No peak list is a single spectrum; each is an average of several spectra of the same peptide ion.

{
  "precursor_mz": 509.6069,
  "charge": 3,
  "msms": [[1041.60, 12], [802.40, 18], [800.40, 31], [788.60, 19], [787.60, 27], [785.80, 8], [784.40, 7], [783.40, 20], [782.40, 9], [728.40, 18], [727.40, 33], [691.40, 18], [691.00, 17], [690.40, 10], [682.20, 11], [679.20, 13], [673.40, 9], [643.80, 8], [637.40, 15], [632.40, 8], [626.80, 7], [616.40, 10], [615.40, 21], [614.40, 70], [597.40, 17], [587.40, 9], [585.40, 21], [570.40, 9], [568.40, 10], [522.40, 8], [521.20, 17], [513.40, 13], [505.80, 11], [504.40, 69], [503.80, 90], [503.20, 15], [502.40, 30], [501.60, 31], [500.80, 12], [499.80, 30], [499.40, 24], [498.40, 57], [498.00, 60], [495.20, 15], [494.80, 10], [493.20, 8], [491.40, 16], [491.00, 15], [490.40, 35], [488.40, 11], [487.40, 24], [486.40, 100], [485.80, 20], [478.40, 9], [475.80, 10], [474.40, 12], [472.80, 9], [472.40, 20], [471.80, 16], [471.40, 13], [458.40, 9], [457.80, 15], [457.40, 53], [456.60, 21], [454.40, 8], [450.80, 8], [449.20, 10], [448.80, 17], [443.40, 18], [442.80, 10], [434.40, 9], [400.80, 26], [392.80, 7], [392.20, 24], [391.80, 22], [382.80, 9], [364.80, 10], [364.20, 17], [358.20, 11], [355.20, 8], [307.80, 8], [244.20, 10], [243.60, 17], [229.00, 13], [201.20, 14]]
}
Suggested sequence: LEDLNSQLQPLEK, almost certain
PTMs: none | Calculated mass: 1525.7988 Da | Organism: Danio rerio | Order not shown by the fragments: L1-D3, S6-Q7, P10-L11
Assignments: 355.20 -> y6-H2O^2; 358.20 -> b3; 364.20 -> y6^2; 400.80 -> b7^2; 457.40 -> b8^2; 471.40 -> b4; 471.80 -> y8^2; 486.40 -> y4; 487.40 -> y4 13C; 503.80 -> parent-H2O^3; 521.20 -> b9^2; 585.40 -> b5 or y10^2; 597.40 -> y5-NH3; 614.40 -> y5; 615.40 -> y5 13C; 626.80 -> b11^2; 691.00 -> b12^2; 727.40 -> y6; 728.40 -> y6 13C; 800.40 -> b7; 1041.60 -> b9

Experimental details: The specimen is from Danio rerio. Frag. method: CID. Low-resolution MS/MS; allow 0.5 m/z on fragment masses.